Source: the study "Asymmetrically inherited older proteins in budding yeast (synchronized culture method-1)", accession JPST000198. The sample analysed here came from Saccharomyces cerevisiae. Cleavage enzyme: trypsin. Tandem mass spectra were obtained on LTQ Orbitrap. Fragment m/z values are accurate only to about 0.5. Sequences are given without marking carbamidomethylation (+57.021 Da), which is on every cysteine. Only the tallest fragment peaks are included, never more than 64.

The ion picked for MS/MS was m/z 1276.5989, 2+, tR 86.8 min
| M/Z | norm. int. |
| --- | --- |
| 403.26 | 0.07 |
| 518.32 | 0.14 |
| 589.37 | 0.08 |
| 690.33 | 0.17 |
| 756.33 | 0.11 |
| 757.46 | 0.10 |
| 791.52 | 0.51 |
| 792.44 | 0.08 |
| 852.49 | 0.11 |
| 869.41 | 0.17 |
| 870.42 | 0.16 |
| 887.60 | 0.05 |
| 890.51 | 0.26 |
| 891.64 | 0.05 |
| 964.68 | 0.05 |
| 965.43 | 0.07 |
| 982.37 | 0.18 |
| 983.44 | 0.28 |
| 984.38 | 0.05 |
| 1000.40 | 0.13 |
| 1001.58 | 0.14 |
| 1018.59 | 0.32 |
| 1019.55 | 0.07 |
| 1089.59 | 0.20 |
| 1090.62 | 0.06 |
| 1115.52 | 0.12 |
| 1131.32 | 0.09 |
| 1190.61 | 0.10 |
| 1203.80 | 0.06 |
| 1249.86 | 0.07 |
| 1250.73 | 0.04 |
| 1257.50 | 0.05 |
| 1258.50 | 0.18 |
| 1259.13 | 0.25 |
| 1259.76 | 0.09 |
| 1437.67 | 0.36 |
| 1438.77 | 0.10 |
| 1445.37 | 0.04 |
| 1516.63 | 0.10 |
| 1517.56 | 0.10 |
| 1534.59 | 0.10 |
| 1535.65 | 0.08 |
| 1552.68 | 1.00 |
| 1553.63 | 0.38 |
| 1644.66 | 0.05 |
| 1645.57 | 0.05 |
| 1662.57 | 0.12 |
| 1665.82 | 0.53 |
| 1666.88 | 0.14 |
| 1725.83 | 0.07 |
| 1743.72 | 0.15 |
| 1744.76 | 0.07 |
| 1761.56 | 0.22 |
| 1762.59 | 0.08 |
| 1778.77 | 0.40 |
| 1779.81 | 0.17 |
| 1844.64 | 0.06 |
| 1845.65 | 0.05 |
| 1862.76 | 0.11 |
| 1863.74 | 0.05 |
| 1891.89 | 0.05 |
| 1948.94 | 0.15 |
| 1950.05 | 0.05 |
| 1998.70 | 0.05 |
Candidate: SWDNTGLLIDCSTAQVTTADANAK (secure, 99%)
Mods: only the fixed ones
Cleavages seen: 15 of 23
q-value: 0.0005
From protein: NGG1-interacting factor 3 (NIF3, P53081)
Position in protein: 29-52
Precursor neutral mass: 2551.183 Da
Matched peaks: 403.26 [y4+], 518.32 [y5+], 589.37 [y6+], 690.33 [y7+], 791.52 [y8+], 890.51 [y9+], 1018.59 [y10+], 1089.59 [y11+], 1190.61 [y12+], 1437.67 [y14+], 1552.68 [y15+], 1665.82 [y16+], 1778.77 [y17+], 1891.89 [y18+], 1948.94 [y19+], 887.60 [b8+], 1000.40 [b9+], 1115.52 [b10+], 1534.59 [b14+], 1662.57 [b15+], 1761.56 [b16+], 1862.76 [b17+], 1001.58 [y10-NH3+], 1259.76 [y13-H2O+], 1131.32 [y22-H2O++], 756.33 [b7-H2O+], 869.41 [b8-H2O+], 982.37 [b9-H2O+], 983.44 [b9-NH3+], 1257.50 [b11-H2O+], 1258.50 [b11-NH3+], 1516.63 [b14-H2O+], 1644.66 [b15-H2O+], 1743.72 [b16-H2O+], 792.44 [y8+ isotope], 891.64 [y9+ isotope], 984.38 [b9-NH3+ isotope], 1019.55 [y10+ isotope], 1090.62 [y11+ isotope], 1438.77 [y14+ isotope], 1517.56 [b14-H2O+ isotope], 1553.63 [y15+ isotope], 1666.88 [y16+ isotope], 1762.59 [b16+ isotope], 1779.81 [y17+ isotope], 1863.74 [b17+ isotope], 1950.05 [y19+ isotope]